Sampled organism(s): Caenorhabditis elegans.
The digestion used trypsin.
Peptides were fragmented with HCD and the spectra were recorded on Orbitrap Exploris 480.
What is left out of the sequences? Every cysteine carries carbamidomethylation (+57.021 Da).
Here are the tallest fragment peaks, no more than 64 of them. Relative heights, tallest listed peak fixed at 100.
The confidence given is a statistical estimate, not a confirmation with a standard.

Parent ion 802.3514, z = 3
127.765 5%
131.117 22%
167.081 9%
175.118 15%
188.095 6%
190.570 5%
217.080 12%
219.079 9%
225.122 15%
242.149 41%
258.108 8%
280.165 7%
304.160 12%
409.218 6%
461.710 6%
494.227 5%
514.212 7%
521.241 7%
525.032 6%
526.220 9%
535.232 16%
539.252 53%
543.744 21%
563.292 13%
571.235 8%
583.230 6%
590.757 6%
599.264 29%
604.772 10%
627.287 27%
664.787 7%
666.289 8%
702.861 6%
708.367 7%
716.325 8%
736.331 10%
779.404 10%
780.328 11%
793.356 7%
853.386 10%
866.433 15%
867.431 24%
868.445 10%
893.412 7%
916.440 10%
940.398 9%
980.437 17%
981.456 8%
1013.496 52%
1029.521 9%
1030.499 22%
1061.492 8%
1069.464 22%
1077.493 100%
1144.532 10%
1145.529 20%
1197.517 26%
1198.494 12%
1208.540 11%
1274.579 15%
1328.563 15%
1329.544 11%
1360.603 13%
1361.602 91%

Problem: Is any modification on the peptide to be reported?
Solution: Yes, report oxidation on M1 and oxidation on M18.

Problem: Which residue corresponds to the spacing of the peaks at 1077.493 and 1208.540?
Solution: Subtraction gives 131.047, which matches the residue mass of methionine (M) (131.040).

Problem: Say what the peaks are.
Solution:
mz,ion
1077.493,y9+
539.252,y9++
1013.496,y9-CH4SO+
599.264,b11++
627.287,b6+
1197.517,b11+
1069.464,b10+
980.437,y8+
535.232,b10++
1328.563,b12+
175.118,y1+
563.292,b6-CH4SO+
217.080,int. ES
780.328,y6+
1208.540,y10+
604.772,y10++
853.386,b8+
1144.532,y10-CH4SO+
916.440,y8-CH4SO+
219.079,b2+
526.220,b10-H2O++
258.108,int. EQ
571.235,int. PESEQ
666.289,y5+
893.412,y7+
664.787,b12++
514.212,b5+
461.710,b9-H2O++
590.757,b11-NH3++
409.218,int. ASHL

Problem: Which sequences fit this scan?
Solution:
  M[+15.9949]AASHLPESEQMPSLNSM[+15.9949]EQR (90%)

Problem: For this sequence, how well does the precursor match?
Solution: Using the theoretical m/z of 802.3559, one obtains an error of -5.6 ppm.